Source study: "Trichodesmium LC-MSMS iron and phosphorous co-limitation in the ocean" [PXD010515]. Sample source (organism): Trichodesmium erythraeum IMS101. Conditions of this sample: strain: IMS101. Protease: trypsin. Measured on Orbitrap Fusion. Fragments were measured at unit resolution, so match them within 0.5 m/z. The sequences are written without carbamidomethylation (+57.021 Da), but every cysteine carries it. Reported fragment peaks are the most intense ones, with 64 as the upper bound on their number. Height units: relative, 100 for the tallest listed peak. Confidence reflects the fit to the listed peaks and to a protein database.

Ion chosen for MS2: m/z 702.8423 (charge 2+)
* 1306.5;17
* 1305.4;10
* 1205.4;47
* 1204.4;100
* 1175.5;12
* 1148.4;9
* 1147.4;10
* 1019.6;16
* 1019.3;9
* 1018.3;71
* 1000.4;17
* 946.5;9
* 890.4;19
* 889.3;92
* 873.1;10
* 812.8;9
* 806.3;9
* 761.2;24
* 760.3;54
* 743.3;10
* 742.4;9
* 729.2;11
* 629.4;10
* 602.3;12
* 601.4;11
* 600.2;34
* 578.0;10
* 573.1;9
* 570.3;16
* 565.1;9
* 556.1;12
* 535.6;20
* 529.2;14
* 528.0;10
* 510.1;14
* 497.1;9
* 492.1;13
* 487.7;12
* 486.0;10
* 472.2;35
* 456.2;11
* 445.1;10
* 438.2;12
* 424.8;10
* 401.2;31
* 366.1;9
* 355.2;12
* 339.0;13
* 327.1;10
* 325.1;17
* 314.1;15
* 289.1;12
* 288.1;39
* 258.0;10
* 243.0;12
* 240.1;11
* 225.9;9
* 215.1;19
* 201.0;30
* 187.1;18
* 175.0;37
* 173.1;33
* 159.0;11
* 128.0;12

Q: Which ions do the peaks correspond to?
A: 175.0 (y1), 288.1 (y2), 401.2 (y3), 472.2 (y4), 600.2 (y5), 760.3 (y6), 889.3 (y7), 445.1 (y7++), 1018.3 (y8), 1147.4 (y9), 1204.4 (y10), 1305.4 (y11), 201.0 (b2), 258.0 (b3), 743.3 (y6-NH3), 240.1 (b3-H2O), 173.1 (a2), 601.4 (y5 iso1), 761.2 (y6 iso1), 890.4 (y7 iso1), 1019.3 (y8 iso1), 1148.4 (y9 iso1), 1205.4 (y10 iso1)

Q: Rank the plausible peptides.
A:
#1 VTGEEECQALLR: 99%

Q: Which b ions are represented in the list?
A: b2 and b3.

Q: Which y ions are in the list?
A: y1, y2, y3, y4, y5, y6, y7, y8, y9, y10 and y11.

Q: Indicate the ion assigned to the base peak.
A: The ion y10 accounts for m/z 1204.4: the last 10 residues (GEEECQALLR), charge 1+.